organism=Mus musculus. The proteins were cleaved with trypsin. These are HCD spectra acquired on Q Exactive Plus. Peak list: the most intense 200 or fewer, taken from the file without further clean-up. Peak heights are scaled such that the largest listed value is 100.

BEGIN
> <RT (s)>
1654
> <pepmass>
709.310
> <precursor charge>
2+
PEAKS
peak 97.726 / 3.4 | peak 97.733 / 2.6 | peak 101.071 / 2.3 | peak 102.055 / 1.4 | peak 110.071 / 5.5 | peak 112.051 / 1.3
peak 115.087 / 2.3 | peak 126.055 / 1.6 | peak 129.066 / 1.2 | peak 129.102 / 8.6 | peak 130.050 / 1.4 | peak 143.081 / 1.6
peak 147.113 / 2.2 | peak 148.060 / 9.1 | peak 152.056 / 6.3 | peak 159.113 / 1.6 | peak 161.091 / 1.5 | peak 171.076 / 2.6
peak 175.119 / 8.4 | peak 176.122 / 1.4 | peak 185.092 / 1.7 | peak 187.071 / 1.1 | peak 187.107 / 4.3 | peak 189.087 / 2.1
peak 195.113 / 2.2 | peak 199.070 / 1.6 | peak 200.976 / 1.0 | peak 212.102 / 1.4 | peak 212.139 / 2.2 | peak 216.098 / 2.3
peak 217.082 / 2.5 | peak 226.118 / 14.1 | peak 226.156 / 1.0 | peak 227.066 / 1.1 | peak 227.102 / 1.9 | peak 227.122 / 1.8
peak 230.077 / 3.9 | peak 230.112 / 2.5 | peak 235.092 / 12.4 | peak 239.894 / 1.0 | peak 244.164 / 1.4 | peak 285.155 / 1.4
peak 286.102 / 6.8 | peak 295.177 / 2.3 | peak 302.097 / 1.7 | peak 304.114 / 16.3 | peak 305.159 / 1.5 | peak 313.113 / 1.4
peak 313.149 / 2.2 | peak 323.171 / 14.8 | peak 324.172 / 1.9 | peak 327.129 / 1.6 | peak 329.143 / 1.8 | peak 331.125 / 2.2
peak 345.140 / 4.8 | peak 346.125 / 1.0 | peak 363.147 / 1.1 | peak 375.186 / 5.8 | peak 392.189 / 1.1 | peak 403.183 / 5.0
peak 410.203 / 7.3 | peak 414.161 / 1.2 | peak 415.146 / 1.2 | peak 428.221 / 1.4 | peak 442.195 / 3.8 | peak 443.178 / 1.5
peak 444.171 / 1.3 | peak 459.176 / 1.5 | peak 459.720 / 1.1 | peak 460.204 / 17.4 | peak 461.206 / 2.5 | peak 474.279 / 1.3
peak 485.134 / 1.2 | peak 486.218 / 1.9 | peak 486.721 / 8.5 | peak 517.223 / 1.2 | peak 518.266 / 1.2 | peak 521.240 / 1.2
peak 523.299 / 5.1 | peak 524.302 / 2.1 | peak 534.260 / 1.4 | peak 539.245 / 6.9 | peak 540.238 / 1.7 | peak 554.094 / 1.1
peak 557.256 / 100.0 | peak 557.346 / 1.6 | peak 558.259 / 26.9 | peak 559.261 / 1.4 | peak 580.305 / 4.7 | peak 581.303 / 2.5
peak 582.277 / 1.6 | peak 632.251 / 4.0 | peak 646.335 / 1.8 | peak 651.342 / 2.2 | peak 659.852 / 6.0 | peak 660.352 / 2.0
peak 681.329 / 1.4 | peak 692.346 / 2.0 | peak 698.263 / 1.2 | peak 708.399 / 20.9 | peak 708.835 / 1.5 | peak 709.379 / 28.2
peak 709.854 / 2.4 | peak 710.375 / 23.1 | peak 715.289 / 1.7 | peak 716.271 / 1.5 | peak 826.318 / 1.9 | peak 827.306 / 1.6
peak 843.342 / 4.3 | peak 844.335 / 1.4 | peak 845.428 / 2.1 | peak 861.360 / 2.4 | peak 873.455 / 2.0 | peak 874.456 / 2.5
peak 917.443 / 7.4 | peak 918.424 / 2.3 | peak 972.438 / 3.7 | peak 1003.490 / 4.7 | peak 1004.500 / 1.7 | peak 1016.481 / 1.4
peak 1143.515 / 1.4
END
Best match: TSDVNDTQPPQSE
Reliability: very high, 99%
Modifications: none
Elemental formula: C56H88N16O27
Intensity explained: 56%
Bonds covered: 10 of 12
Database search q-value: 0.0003
Source protein: Myosin-10 (Myh10, Q61879)
Organism: Mus musculus
Precursor neutral mass: 1416.605 Da
Residues whose order the peaks leave open: T1-S2, T7-Q8
Explained peaks: 101.07 [Q immonium]; 102.06 [E immonium]; 130.05 [y1-H2O]; 148.06 [y1]; 161.09 [a2]; 171.08 [b2-H2O]; 189.09 [b2]; 195.11 [internal PP]; 212.10 [internal TQ-H2O]; 216.10 [internal QS]; 217.08 [y2-H2O]; 226.12 [internal QP]; 230.08 [internal ND]; 230.11 [internal TQ]; 235.09 [y2]; 286.10 [b3-H2O]; 304.11 [b3]; 313.11 [internal NDT-H2O]; 313.15 [internal PQS]; 323.17 [internal QPP]; 324.17 [internal QPP M+1]; 329.14 [internal DVN]; 331.13 [internal NDT]; 345.14 [y3-H2O]; 346.13 [y3-NH3]; 363.15 [y3]; 375.19 [a4]; 403.18 [b4]; 410.20 [internal PPQS]; 442.20 [y4-H2O]; 443.18 [y4-NH3]; 444.17 [internal DVND]; 460.20 [y4]; 461.21 [y4 M+1]; 517.22 [b5]; 539.25 [y5-H2O]; 557.26 [y5]; 558.26 [y5 M+1]; 559.26 [y5 M+2]; 632.25 [b6]; 715.29 [b7-H2O]; 716.27 [b7-NH3]; 843.34 [b8-H2O]; 844.34 [b8-NH3]; 861.36 [b8]